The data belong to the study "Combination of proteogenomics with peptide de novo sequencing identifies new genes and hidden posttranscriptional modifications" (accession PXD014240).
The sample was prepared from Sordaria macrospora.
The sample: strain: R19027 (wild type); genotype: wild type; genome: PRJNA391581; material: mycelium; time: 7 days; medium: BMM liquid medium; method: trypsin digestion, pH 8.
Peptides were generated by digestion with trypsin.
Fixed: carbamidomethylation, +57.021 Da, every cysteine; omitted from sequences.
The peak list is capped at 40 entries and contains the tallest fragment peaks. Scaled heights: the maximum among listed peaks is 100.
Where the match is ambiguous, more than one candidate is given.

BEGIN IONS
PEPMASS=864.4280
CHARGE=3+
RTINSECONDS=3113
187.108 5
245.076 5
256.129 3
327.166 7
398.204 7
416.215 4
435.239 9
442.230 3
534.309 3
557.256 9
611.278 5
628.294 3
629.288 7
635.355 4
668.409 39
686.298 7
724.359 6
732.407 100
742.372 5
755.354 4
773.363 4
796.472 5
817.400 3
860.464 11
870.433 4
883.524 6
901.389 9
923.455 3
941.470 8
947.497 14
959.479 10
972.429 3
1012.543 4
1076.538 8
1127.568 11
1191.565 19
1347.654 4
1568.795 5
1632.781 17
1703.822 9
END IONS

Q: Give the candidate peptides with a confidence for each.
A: SVSAASGSIQAPSTGVDESQPTVM(+15.99)LR
Match confidence: 99%

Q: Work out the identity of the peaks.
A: b2 = 187.108, int(DE) = 245.076, b3-H2O = 256.129, b4-H2O = 327.166, b5-H2O = 398.204, b5 = 416.215, y3 = 435.239, int(PSTGV) = 442.230, y4 = 534.309, int(PSTGVD) = 557.256, b8-H2O = 629.288, y5 = 635.355, y6-CH4SO = 668.409, y6 = 732.407, b9-H2O = 742.372, y7-CH4SO = 796.472, y7 = 860.464, b10-H2O = 870.433, b11-H2O = 941.470, y8 = 947.497, b11 = 959.479, y9-CH4SO = 1012.543, y9 = 1076.538, y10-CH4SO = 1127.568, y10 = 1191.565, y12 = 1347.654, y15-CH4SO = 1568.795, y15 = 1632.781, y16 = 1703.822

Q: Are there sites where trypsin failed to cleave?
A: The peptide contains none.

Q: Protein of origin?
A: UBX domain-containing protein 1 (SMACR_03176, A0A8S8ZYP6), residues 332 to 357.